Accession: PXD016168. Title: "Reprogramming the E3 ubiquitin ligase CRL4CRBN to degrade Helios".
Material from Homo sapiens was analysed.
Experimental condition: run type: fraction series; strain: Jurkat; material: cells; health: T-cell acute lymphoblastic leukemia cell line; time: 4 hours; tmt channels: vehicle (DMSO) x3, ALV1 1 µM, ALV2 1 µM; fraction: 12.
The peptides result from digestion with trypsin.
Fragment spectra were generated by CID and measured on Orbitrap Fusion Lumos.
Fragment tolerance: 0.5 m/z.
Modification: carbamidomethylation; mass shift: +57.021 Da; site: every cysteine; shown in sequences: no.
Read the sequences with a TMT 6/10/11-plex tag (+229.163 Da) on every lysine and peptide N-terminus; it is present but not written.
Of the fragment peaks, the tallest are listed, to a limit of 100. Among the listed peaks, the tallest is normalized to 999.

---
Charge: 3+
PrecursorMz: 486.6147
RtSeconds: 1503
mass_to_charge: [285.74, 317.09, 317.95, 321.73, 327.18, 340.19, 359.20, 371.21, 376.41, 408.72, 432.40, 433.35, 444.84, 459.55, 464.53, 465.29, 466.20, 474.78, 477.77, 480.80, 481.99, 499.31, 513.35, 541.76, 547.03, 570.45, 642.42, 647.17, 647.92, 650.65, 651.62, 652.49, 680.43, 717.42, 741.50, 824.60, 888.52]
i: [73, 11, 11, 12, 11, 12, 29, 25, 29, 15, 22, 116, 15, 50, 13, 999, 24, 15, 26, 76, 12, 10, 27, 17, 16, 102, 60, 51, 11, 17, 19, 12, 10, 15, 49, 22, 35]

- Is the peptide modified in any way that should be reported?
  Yes (oxidation on M6).

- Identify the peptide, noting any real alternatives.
  - LNANVM[Oxidation]HGK | 99%

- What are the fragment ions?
  376.41 [y1]; 433.35 [y2]; 570.45 [y3]; 285.74 [y3 2+]; 717.42 [y4]; 465.29 [y6 2+]; 642.42 [b4]; 741.50 [b5]; 371.21 [b5 2+]; 888.52 [b6]; 513.35 [b7 2+]; 480.80 [precursor-H2O 3+]

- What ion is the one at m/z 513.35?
  m/z 513.35, ion b7 2+, the first 7 residues (LNANVMH), charge 2+.

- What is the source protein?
  E3 ubiquitin-protein ligase UBR4 (UBR4, Q5T4S7), residues 1580 to 1588.

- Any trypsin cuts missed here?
  Missed sites: 0.

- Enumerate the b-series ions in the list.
  b4, b5, b6 and b7.